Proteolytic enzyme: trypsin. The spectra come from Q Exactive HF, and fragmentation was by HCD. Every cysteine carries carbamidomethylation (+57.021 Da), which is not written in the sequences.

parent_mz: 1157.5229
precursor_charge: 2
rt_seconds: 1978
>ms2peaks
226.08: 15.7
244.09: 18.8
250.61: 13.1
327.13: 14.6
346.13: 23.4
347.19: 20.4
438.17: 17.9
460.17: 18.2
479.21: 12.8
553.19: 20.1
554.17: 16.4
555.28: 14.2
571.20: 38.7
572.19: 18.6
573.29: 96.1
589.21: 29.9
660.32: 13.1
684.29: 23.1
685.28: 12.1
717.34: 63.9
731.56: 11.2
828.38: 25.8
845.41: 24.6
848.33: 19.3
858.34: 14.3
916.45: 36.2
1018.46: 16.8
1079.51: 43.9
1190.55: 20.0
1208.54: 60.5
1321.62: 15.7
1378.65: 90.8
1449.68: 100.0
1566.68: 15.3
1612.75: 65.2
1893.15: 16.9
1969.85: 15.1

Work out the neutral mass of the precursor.
It is 2313.031 Da, since (m/z − 1.00728) × 2 gives that value.

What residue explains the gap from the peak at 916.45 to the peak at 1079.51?
Delta = 163.06; match: tyrosine (Y) (residue mass 163.06).

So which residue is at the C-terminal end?
Residue: lysine (K).

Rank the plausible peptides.
ENTEDIYAGIEYAQGSPEAEK (near certain)

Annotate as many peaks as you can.
  226.08 b2-H2O
  244.09 b2
  327.13 b3-H2O
  346.13 internal TED
  347.19 y3
  460.17 internal NTED
  555.28 y5-H2O
  571.20 b5-H2O
  572.19 b5-NH3
  573.29 y5
  589.21 b5
  660.32 y6
  684.29 b6-H2O
  685.28 b6-NH3
  717.34 y7
  828.38 y8-NH3
  845.41 y8
  848.33 b7-NH3
  916.45 y9
  1079.51 y10
  1190.55 y11-H2O
  1208.54 y11
  1321.62 y12
  1378.65 y13
  1449.68 y14
  1612.75 y15

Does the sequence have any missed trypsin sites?
Missed sites: 0.

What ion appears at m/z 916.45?
The ion y9 gives the peak at m/z 916.45; it corresponds to the last 9 residues (AQGSPEAEK), charge 1+.

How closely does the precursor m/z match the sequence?
With a calculated m/z of 1157.5215, the error comes to +1.2 ppm.